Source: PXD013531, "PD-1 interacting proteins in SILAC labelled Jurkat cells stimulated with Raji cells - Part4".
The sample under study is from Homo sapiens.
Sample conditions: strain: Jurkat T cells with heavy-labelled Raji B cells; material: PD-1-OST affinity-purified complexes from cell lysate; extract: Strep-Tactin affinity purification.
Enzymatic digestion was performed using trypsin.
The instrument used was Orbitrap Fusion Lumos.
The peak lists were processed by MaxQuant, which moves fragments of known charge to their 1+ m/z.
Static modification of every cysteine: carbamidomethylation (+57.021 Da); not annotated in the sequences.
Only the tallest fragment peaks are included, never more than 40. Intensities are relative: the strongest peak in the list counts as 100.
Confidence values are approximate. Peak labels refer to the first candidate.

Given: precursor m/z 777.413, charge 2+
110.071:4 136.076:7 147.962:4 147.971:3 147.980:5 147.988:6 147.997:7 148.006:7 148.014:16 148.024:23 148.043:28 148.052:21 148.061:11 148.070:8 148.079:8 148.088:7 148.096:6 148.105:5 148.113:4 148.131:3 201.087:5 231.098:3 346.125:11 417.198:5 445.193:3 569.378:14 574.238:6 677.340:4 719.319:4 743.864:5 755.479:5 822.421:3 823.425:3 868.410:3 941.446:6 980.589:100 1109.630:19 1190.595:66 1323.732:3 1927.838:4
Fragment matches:
m/z 569.378: y5
m/z 755.479: y7 +SV
m/z 980.589: y9 +PQ
m/z 1109.630: y10 +E
m/z 1323.732: y12 +DV
m/z 231.098: b2 +TE
m/z 346.125: b3 +D
m/z 445.193: b4 +V
m/z 574.238: b5 +E
m/z 417.198: a4
Proposed peptides:
#1 TEDVEPQSVPLLAR 90%
Calculated monoisotopic mass: 1552.8097 Da
Explained intensity: 37%
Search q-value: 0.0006
Observed mass: 1552.811 Da
Order not shown by the fragments: T1-E2, P6-Q7, S8-V9, P10-R14